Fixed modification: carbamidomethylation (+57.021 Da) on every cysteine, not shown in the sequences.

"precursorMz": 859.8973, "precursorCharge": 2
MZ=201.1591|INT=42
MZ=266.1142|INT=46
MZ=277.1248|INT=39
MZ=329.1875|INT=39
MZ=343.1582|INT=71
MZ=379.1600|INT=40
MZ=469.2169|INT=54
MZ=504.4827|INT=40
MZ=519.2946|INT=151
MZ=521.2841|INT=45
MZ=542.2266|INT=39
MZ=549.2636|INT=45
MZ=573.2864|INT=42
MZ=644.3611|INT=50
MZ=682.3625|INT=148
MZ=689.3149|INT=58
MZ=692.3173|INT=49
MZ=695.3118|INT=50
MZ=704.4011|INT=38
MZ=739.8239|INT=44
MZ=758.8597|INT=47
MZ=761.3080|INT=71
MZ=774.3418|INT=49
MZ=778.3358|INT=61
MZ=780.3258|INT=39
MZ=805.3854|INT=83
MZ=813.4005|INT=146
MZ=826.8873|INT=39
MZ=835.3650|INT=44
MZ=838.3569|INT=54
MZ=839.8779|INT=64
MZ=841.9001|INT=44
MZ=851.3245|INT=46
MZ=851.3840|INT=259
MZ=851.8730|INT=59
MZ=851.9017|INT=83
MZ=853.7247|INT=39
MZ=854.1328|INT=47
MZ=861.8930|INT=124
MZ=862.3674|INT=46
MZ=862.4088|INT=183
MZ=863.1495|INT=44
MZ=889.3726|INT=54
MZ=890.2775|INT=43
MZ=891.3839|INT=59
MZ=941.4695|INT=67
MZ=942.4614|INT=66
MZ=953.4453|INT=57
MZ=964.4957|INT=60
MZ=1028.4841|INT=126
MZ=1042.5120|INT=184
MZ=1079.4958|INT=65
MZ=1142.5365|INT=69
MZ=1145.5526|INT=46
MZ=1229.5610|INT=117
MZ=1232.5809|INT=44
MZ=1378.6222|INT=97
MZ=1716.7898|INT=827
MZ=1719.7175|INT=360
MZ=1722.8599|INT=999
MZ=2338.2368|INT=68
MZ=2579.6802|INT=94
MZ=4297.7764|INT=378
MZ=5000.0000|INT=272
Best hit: INDFSNSQMYMIQK
Reliability: 0.99
Chemical formula: C74H115N19O24S2 | Monoisotopic mass: 1717.7804 Da | Precursor error: -0.2 ppm | Backbone bonds with an ion: 8 of 13 | Observed mass: 1717.780 Da | Residues the ladder does not order: I1-D3, M11-K14
Interpreted peaks:
MZ=201.1591|INT=42 none
MZ=266.1142|INT=46 none
MZ=277.1248|INT=39 none
MZ=329.1875|INT=39 none
MZ=343.1582|INT=71 b(3)
MZ=379.1600|INT=40 none
MZ=469.2169|INT=54 none
MZ=504.4827|INT=40 none
MZ=519.2946|INT=151 y(4)
MZ=521.2841|INT=45 none
MZ=542.2266|INT=39 none
MZ=549.2636|INT=45 none
MZ=573.2864|INT=42 none
MZ=644.3611|INT=50 none
MZ=682.3625|INT=148 y(5)
MZ=689.3149|INT=58 none
MZ=692.3173|INT=49 none
MZ=695.3118|INT=50 none
MZ=704.4011|INT=38 none
MZ=739.8239|INT=44 none
MZ=758.8597|INT=47 none
MZ=761.3080|INT=71 b(7)-NH3
MZ=774.3418|INT=49 none
MZ=778.3358|INT=61 b(7)
MZ=780.3258|INT=39 none
MZ=805.3854|INT=83 none
MZ=813.4005|INT=146 y(6)
MZ=826.8873|INT=39 none
MZ=835.3650|INT=44 none
MZ=838.3569|INT=54 none
MZ=839.8779|INT=64 none
MZ=841.9001|INT=44 none
MZ=851.3245|INT=46 none
MZ=851.3840|INT=259 p-NH3^2
MZ=851.8730|INT=59 none
MZ=851.9017|INT=83 none
MZ=853.7247|INT=39 none
MZ=854.1328|INT=47 none
MZ=861.8930|INT=124 none
MZ=862.3674|INT=46 none
MZ=862.4088|INT=183 none
MZ=863.1495|INT=44 none
MZ=889.3726|INT=54 b(8)-NH3
MZ=890.2775|INT=43 none
MZ=891.3839|INT=59 none
MZ=941.4695|INT=67 y(7)
MZ=942.4614|INT=66 none
MZ=953.4453|INT=57 none
MZ=964.4957|INT=60 none
MZ=1028.4841|INT=126 y(8)
MZ=1042.5120|INT=184 none
MZ=1079.4958|INT=65 none
MZ=1142.5365|INT=69 y(9)
MZ=1145.5526|INT=46 none
MZ=1229.5610|INT=117 y(10)
MZ=1232.5809|INT=44 none
MZ=1378.6222|INT=97 none
MZ=1716.7898|INT=827 none
MZ=1719.7175|INT=360 none
MZ=1722.8599|INT=999 none
MZ=2338.2368|INT=68 none
MZ=2579.6802|INT=94 none
MZ=4297.7764|INT=378 none
MZ=5000.0000|INT=272 none

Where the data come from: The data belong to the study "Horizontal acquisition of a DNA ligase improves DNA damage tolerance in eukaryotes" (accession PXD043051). Source organism: Adineta vaga. Sample details: material: whole animal soluble protein extract. Protein cleavage by trypsin. Instrument for these spectra: timsTOF Pro.